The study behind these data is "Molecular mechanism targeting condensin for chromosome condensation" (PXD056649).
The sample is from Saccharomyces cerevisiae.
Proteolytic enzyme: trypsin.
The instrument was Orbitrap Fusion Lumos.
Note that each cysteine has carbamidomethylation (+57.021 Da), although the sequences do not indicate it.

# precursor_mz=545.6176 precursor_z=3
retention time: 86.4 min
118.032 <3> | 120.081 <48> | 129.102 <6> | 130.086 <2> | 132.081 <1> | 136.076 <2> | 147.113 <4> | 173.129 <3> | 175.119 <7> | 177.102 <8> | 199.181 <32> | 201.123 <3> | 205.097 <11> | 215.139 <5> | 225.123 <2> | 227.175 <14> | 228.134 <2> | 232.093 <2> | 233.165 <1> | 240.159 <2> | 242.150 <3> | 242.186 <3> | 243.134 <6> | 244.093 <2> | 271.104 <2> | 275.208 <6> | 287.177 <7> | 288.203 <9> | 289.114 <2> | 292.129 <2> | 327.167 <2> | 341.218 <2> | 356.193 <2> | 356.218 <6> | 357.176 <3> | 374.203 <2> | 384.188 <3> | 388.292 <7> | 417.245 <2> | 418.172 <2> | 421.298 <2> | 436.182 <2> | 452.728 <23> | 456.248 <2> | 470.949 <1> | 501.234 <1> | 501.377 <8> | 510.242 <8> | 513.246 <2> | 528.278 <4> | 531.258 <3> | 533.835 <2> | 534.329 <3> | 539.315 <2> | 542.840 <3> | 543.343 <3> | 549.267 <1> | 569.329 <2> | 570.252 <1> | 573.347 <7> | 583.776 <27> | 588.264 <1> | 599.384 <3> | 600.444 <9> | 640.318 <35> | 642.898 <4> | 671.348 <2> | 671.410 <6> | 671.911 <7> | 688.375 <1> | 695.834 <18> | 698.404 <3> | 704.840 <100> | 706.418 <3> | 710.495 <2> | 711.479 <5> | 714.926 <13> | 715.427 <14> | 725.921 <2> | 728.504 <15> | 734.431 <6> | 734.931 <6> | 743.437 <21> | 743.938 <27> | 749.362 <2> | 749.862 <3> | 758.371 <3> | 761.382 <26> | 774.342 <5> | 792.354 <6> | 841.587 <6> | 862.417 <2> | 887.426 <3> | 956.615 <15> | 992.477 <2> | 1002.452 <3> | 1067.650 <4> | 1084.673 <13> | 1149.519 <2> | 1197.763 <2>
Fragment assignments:
175.119 → y1 +R
573.347 → y4 +IRE
287.177 → y4²⁺
688.375 → y5 +D
452.728 → y7²⁺ +SE
510.242 → y8²⁺ +D
583.776 → y9²⁺ +F
640.318 → y10²⁺ +L
704.840 → y11²⁺ +E
761.382 → y12²⁺ +L
227.175 → b2 +LL
356.218 → b3 +E
671.348 → y5-NH3
887.426 → y7-NH3
1002.452 → y8-NH3
501.234 → y8-H2O²⁺
1149.519 → y9-NH3
695.834 → y11-H2O²⁺
199.181 → a2
215.139 → internal-LE-CO
225.123 → internal-LE-H2O
243.134 → internal-LE
120.081 → Imm-F
Sequence: LLELFDSEDIRER
Probability: 99%
Modifications: none
Elemental formula: C71H115N19O25
Precursor error: -0.1 ppm
Share of listed intensity explained: 52%
Backbone bonds with an ion: 9 of 12
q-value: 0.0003
Source protein: Serine/threonine-protein phosphatase 2A 56 kDa regulatory subunit delta isoform (RTS1, P38903)
Protein's organism: Saccharomyces cerevisiae
Neutral mass: 1633.831 Da
Residues the ladder does not order: S7-E8, I10-E12
Probable second peptide in the scan: FGSGSIQDIQVILKK [z=3] - y1 147.113, b2 205.097, y2 275.208, b3 292.129, y3 388.292, b5 436.182, y4 501.377, b6 549.267, y5 600.444, y6 728.504, b8 792.354, y7 841.587, y8 956.615, y9 1084.673, y10 1197.763